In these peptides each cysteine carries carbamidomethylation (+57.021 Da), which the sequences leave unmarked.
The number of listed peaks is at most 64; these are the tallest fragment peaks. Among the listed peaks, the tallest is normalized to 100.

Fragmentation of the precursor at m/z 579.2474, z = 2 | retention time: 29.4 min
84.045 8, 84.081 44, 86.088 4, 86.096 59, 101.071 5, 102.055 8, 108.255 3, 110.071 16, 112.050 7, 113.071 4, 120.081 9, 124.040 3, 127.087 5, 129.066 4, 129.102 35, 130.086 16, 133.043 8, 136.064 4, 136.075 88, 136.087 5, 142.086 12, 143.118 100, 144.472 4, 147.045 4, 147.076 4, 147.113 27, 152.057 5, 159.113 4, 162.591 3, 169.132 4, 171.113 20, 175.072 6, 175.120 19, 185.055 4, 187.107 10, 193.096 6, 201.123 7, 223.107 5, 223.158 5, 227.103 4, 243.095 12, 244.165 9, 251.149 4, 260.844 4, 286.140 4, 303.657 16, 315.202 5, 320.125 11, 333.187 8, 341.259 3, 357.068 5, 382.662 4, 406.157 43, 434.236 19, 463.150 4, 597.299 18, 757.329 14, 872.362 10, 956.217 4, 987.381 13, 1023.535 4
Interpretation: GIDDCYTSAR - almost certain
Modified residues: only the fixed ones | Formula: C46H72N14O19S | Precursor error: -1.4 ppm | Matched intensity: 48% | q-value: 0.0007 | Order not fixed by the main ion series: G1-I2, S8-A9
Fragment assignments: 86.096 [imm(L/I)], 133.043 [imm(C(cam))], 136.075 [imm(Y)], 143.118 [a2], 171.113 [b2], 175.120 [y1], 286.140 [b3], 333.187 [y3], 434.236 [y4], 597.299 [y5], 757.329 [y6], 872.362 [y7], 987.381 [y8]

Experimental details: The study covers Caenorhabditis elegans and Homo sapiens. Proteins were digested with trypsin. Fragmentation by HCD; spectra measured on Q Exactive HF.